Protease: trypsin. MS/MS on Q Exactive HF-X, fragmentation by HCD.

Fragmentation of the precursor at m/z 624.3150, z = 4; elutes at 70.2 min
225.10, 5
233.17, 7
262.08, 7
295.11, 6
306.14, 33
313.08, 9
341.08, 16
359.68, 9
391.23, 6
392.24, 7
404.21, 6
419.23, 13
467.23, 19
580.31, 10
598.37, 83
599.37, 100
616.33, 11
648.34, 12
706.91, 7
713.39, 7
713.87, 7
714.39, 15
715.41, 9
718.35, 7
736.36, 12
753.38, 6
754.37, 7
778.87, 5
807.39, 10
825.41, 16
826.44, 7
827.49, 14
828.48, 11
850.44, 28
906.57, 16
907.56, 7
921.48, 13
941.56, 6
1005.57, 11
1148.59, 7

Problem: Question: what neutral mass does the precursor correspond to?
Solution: 2493.231 Da. Working: subtract the proton mass 1.00728 from the m/z, then multiply by 4.

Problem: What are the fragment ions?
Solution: y6+ at 616.33 | y7+ at 753.38 | y8+ at 850.44 | y9+ at 921.48 | y11+ at 1148.59 | y12++ at 648.34 | y14++ at 778.87 | b2+ at 225.10 | b4+ at 467.23 | b5+ at 580.31 | b7+ at 754.37 | b8+ at 825.41 | b7-H2O+ at 736.36 | b8-H2O+ at 807.39 | b8-H2O++ at 404.21

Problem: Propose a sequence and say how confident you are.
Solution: HSLEISSALNM[Oxidation]FNIAPHGPDISK
How sure: high, 99%
Close rivals: n/a

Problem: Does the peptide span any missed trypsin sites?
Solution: Count: 0.

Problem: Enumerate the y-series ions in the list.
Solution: y6, y7, y8, y9, y11, y12 and y14.